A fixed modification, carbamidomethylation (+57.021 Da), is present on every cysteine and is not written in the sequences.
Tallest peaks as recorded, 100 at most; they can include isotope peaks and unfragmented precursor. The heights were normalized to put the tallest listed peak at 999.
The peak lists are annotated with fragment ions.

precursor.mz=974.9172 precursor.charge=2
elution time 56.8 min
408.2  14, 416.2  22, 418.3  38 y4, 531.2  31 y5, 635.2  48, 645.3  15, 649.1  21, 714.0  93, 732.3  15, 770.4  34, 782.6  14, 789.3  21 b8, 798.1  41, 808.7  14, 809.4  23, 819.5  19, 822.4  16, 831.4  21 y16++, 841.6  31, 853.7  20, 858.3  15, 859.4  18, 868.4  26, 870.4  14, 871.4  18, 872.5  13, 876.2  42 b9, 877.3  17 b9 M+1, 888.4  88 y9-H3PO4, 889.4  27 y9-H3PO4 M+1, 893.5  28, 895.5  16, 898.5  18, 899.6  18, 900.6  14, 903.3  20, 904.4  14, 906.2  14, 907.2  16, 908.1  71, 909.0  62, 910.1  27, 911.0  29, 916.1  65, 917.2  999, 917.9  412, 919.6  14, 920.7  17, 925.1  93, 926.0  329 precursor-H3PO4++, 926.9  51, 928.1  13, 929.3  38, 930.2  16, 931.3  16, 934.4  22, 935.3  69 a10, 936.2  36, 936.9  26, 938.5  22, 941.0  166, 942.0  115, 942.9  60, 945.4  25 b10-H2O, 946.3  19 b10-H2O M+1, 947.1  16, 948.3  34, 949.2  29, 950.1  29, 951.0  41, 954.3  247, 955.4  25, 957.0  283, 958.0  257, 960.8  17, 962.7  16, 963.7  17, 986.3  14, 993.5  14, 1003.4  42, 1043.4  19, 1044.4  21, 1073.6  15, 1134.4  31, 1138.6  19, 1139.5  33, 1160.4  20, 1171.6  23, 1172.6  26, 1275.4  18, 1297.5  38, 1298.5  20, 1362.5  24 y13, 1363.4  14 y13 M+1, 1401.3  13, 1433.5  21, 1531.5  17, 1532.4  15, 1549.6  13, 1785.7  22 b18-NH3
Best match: SAELDASDSSS[Phospho]SSNLSLAK (toss-up) or SAELDASDSS[Phospho]SSSNLSLAK (long shot) or SAELDASDSSSS[Phospho]SNLSLAK (long shot) or SAELDASDS[Phospho]SSSSNLSLAK (long shot)
From protein: MAP/microtubule affinity-regulating kinase 3 (Mark3, Q03141)
Location: 368-386
Species: Mus musculus
Measured neutral mass: 1947.820 Da

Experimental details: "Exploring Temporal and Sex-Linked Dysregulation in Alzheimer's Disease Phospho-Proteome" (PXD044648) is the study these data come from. The material is from Mus musculus. Sample conditions: material: hippocampus; time: 9 months of age; extract: TiO2-enriched phosphopeptides. The digestion used trypsin. Fragmentation by CID; spectra measured on LTQ Orbitrap Elite. Fragments were measured at unit resolution, so match them within 0.5 m/z.